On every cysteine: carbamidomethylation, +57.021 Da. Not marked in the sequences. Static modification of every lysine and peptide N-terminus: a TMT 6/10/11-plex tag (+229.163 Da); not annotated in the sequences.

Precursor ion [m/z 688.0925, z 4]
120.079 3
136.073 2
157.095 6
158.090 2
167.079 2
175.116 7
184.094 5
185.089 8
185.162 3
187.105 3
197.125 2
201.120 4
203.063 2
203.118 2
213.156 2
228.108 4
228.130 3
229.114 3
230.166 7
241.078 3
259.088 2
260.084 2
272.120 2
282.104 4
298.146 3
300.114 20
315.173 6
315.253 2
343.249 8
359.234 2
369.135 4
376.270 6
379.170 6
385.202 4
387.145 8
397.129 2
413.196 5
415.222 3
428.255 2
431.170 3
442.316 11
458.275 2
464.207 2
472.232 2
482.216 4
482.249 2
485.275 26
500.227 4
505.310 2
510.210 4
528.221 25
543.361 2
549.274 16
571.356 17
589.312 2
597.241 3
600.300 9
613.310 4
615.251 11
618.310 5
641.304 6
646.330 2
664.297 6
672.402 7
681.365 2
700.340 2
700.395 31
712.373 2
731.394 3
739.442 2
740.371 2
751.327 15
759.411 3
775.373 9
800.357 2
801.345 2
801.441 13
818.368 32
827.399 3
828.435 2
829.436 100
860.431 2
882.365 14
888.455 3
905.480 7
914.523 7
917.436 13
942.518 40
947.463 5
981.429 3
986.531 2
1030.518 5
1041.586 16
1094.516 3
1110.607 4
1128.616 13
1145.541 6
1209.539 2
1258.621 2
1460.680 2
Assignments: 829.436 = b5, 942.518 = b6, 818.368 = y8-CH4SO, 700.395 = b4, 485.275 = y5-CH4SO, 528.221 = internal-PSDLD, 300.114 = internal-PSD, 571.356 = b3, 549.274 = y5, 1041.586 = b7, 751.327 = y7, 882.365 = y8, 801.441 = a5, 917.436 = y9-CH4SO, 1128.616 = b8, 442.316 = b2, 600.300 = y6-CH4SO, 185.089 = internal-SP, 387.145 = internal-SPSD, 343.249 = b1, 914.523 = a6, 175.116 = y1, 230.166 = intact tag, 672.402 = a4, 157.095 = internal-SP-CO, 379.170 = y3, 641.304 = internal-PSDLDL, 664.297 = y6, 315.173 = y3-CH4SO, 1145.541 = y11-CH4SO, 413.196 = internal-PSDL, 1030.518 = y10-CH4SO, 482.216 = y9-H2O++, 282.104 = internal-PSD-H2O, 1110.607 = b8-H2O, 201.120 = internal-VE-CO, 241.078 = internal-EE-H2O, 431.170 = internal-SDLD, 229.114 = internal-VE, 981.429 = y9, 187.105 = internal-VS, 228.130 = internal-GLG, 185.162 = internal-IV-CO, 1094.516 = y10, 1258.621 = y12-CH4SO, 203.063 = internal-SD, 543.361 = a3, 315.253 = a1, 1209.539 = y11, 428.255 = y4-CH4SO, 259.088 = internal-EE, 167.079 = internal-SP-H2O, 213.156 = internal-IV, 1460.680 = y14-CH4SO, 158.090 = y1-NH3, 272.120 = internal-SPS, 260.084 = internal-SDG
Peptide matches:
- LVEEEIVSPSDLDLVMSDGLGM[Oxidation]R: 99%
PTMs: oxidation on M22
Elemental formula: C114[13C]4H198N27[15N]O42S2
Calculated monoisotopic mass: 2748.3764 Da
Intensity explained: 81%
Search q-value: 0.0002
From protein: Lambda-crystallin homolog (Cryl1, Q99KP3)
Species: Mus musculus
Observed mass: 2748.341 Da

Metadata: Organism(s): Mus musculus. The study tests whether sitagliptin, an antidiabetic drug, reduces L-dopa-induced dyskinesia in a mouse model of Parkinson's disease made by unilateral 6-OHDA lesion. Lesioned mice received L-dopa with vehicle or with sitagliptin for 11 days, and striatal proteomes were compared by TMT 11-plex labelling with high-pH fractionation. Sample conditions: run type: fraction series; material: striatum; mixed conditions: vehicle + L-dopa and sitagliptin + L-dopa; fraction: fraction 09. The proteins had been digested by trypsin. Spectra were acquired by HCD fragmentation; the instrument was Orbitrap Exploris 240.